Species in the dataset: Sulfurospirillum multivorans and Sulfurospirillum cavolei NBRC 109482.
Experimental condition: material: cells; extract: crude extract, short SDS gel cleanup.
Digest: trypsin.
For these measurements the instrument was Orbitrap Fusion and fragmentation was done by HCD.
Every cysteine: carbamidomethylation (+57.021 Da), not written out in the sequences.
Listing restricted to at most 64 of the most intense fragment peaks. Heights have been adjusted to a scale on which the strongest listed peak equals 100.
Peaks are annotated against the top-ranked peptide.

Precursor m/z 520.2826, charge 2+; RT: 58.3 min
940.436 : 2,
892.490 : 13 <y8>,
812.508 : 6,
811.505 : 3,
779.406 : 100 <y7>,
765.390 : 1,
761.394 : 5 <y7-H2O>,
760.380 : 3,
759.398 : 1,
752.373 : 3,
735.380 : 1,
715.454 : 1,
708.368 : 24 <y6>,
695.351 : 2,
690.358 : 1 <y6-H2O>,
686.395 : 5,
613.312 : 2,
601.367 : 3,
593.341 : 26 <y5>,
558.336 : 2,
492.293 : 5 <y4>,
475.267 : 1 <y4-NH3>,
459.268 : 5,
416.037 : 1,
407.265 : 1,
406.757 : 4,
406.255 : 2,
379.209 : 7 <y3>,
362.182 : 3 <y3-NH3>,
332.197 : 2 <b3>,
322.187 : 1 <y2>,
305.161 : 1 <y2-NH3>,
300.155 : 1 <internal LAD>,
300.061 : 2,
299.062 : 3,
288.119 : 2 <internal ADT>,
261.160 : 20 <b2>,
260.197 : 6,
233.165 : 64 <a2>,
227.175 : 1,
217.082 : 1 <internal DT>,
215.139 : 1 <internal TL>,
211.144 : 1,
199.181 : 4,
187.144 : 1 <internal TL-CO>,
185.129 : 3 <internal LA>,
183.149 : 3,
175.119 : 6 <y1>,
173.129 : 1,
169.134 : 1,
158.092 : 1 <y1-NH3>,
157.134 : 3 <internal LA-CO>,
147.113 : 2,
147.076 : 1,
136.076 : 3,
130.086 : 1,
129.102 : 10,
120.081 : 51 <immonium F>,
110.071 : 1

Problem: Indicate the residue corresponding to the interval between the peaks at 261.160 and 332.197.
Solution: With a residue mass of 71.037, alanine (A) matches the gap of 71.037.

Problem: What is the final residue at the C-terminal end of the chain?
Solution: It is arginine (R).

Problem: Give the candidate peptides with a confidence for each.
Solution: FLADTLGFR
Conf.: confident

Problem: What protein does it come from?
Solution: Replicative DNA helicase (dnaB, A0A2D3WG09, Sulfurospirillum cavolei), residues 451 to 459 (other genes whose proteins hold it: 1).